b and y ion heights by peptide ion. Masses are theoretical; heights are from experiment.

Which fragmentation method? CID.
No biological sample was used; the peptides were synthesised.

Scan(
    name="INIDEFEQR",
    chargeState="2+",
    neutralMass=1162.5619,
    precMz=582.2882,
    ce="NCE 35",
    mz_array=[175.119,228.134,303.178,341.218,412.183,432.220,456.245,468.725,525.746,708.331,732.356,823.358,861.399,936.442,989.457,1050.485],
    intensity_array=[4,46,23,22,5,18,13,7,13,35,8,100,7,96,8,12],
    label=["y1","b2","y2","b3","y6^2","y3","b4","y7^2","y8^2","y5","b6","y6","b7","y7","b8","y8"]
)

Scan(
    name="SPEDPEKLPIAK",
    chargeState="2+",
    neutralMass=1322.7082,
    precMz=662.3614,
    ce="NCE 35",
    mz_array=[218.150,314.135,331.234,428.287,429.162,448.722,497.248,505.798,541.371,553.790,570.319,589.309,618.845,655.257,669.466,783.352,798.508,895.561,896.436,993.489,1010.588,1106.573,1139.631,1177.610],
    intensity_array=[9,8,1,35,56,26,5,27,14,4,11,11,29,10,6,6,3,100,68,3,29,23,7,20],
    label=["y2","b3","y3","y4","b4","b8^2","b9^2","y9^2","y5","b10^2","y10^2","b11^2","y11^2","b6","y6","b7","y7","y8","b8","b9","y9","b10","y10","b11"]
)

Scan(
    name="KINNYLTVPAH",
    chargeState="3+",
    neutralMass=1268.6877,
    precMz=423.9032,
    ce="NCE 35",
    mz_array=[156.077,212.121,227.114,262.645,317.171,319.187,324.167,356.229,373.713,400.719,470.272,473.771,522.298,524.283,557.816,571.304,633.336,637.367,746.420,800.430,847.467],
    intensity_array=[12,3,4,13,23,6,55,4,76,5,12,13,3,100,1,2,45,12,11,1,3],
    label=["y1","y4^2","y2","y5^2","b5^2","y6^2","y3","b3","b6^2","y7^2","b4","b8^2","b9^2","y5","b10^2","y10^2","b5","y6","b6","y7","b7"]
)

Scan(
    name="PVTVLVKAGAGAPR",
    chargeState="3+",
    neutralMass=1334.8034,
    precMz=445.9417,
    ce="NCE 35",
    mz_array=[197.128,200.619,236.137,272.172,298.176,300.167,343.209,364.214,369.250,397.245,400.230,404.768,413.748,470.290,471.267,510.329,519.825,528.289,570.348,599.326,609.397,619.883,727.421,737.492],
    intensity_array=[15,2,1,1,6,3,1,6,1,3,6,3,14,24,5,5,21,10,100,10,6,16,2,2],
    label=["b2","y4^2","y5^2","y2","b3","y7^2","y3","y8^2","b7^2","b4","y4","b8^2","y9^2","y10^2","y5","b5","y11^2","y6","y12^2","y7","b6","y13^2","y8","b7"]
)

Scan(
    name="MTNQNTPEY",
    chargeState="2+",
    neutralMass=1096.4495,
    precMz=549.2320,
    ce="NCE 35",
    mz_array=[182.081,311.124,408.177,475.197,509.224,589.240,623.267,690.288,751.326,916.383],
    intensity_array=[11,2,100,7,31,29,8,85,2,30],
    label=["y1","y2","y3","b4","y4","b5","y5","b6","y6","b8"]
)

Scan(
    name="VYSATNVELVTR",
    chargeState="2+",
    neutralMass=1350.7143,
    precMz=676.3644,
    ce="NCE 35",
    mz_array=[263.139,276.167,350.171,375.235,421.208,466.264,488.319,522.256,545.299,617.362,626.830,636.299,716.430,735.367,830.473,864.410,931.521,977.494,1002.558,1076.562,1089.590,1177.610],
    intensity_array=[19,22,8,18,2,1,21,5,13,54,12,9,22,15,30,8,36,11,20,17,100,3],
    label=["b2","y2","b3","y3","b4","y8^2","y4","b5","y10^2","y5","y11^2","b6","y6","b7","y7","b8","y8","b9","y9","b10","y10","b11"]
)

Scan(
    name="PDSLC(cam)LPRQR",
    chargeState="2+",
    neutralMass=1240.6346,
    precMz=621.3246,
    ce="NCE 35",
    mz_array=[300.119,303.178,415.227,515.285,556.331,572.798,939.472,1067.530],
    intensity_array=[1,1,1,100,3,2,1,3],
    label=["b3","y2","y6^2","y8^2","y4","y9^2","b8","b9"]
)

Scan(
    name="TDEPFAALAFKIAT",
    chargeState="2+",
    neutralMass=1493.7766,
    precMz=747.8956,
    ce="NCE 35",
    mz_array=[217.082,304.187,346.124,432.282,443.177,575.337,579.350,590.246,596.306,639.858,650.387,652.848,661.283,688.366,697.372,732.320,763.471,834.508,845.404,905.545,916.441,1052.614,1063.510,1149.667,1191.604,1278.709,1304.688,1375.726],
    intensity_array=[2,2,6,14,1,7,25,4,4,9,28,17,12,100,3,12,17,16,30,7,23,2,27,17,16,2,32,4],
    label=["b2","y3","b3","y4","b4","y11^2","y5","b5","b11^2","y12^2","y6","b12^2","b6","b13^2","y13^2","b7","y7","y8","b8","y9","b9","y10","b10","y11","b11","y12","b12","b13"]
)